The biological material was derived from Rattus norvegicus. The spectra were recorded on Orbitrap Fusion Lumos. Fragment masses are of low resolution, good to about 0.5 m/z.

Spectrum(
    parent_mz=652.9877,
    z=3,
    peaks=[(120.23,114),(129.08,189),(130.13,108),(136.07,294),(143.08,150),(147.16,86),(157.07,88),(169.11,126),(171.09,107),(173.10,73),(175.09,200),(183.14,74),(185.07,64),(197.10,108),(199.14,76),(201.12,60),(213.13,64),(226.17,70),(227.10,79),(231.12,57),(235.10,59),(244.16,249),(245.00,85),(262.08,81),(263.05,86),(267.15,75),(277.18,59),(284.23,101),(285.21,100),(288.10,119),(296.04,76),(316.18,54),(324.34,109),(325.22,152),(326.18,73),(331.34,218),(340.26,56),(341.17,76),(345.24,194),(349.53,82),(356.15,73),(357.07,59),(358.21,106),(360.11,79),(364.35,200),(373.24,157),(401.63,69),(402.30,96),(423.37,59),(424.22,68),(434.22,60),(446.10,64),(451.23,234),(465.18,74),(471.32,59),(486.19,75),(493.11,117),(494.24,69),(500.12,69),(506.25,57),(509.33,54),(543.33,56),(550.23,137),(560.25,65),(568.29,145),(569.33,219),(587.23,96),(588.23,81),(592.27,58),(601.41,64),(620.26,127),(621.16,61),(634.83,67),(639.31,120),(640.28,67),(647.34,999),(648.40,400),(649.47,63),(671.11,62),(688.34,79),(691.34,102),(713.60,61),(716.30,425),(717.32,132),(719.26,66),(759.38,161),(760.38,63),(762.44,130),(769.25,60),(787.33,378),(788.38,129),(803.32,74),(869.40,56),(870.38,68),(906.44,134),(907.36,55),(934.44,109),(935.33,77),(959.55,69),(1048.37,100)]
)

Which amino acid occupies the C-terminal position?
Arginine, i.e. R.

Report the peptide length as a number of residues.
Number of residues: 16.

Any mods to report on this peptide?
Yes (oxidation on M10).

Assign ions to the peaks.
175.09 is y1; 288.10 is y2; 451.23 is y3; 550.23 is y4; 647.34 is y5; 324.34 is y5^2; 762.44 is y6; 373.24 is b3; 486.19 is b4; 587.23 is b5; 716.30 is b6; 787.33 is b7; 934.44 is b8; 1048.37 is b9; 157.07 is y1-18; 434.22 is y3-17; 356.15 is b3-17; 569.33 is b5-18; 129.08 is a1; 345.24 is a3; 759.38 is a7; 136.07 is Imm-Y; 648.40 is y5 13C; 717.32 is b6 13C; 788.38 is b7 13C; 935.33 is b8 13C

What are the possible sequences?
RTDLTEAFNM[Oxidation]DPVYLR
ID confidence: 99%

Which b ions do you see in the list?
b3, b4, b5, b6, b7, b8 and b9.

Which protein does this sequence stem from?
Aromatic-L-amino-acid decarboxylase (Ddc, P14173), residues 319 to 334.

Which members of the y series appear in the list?
y1, y2, y3, y4, y5 and y6.

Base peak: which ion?
m/z 647.34 = y5; the last 5 residues (PVYLR), charge 1+.